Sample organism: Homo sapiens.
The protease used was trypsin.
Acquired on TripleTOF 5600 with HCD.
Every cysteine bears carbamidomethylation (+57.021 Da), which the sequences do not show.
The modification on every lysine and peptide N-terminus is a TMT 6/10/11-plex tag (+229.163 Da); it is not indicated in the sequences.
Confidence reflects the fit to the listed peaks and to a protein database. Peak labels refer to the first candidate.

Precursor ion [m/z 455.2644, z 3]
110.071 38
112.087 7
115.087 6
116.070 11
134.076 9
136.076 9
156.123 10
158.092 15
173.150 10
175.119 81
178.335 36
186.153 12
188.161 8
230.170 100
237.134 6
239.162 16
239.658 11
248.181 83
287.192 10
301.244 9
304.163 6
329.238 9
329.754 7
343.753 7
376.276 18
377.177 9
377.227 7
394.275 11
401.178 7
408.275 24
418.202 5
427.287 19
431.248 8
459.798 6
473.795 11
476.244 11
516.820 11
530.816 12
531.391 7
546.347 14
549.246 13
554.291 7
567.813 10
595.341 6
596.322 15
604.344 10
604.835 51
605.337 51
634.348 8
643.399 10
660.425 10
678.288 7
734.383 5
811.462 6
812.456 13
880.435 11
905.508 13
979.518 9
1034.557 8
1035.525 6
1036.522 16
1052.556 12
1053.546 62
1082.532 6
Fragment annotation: y1 (175.119) | y2 (304.163) | y3 (418.202) | y4 (549.246) | y5 (678.288) | b1 (329.238) | b2++ (343.753) | b3++ (408.275) | b4++ (473.795) | b5++ (530.816) | b6++ (595.341) | y1-NH3 (158.092) | y3-NH3 (401.178) | a1 (301.244) | R-NH3 immonium (112.087) | cleaved tag (230.170)
Call: VKEMNER
Estimated confidence: 99%
Other possibilities: none
PTMs: only the fixed ones
Chemical formula: C52[13C]8H104N14[15N]2O17S
Calculated monoisotopic mass: 1362.7695 Da
Intensity explained: 30%
Bonds covered: 6 of 6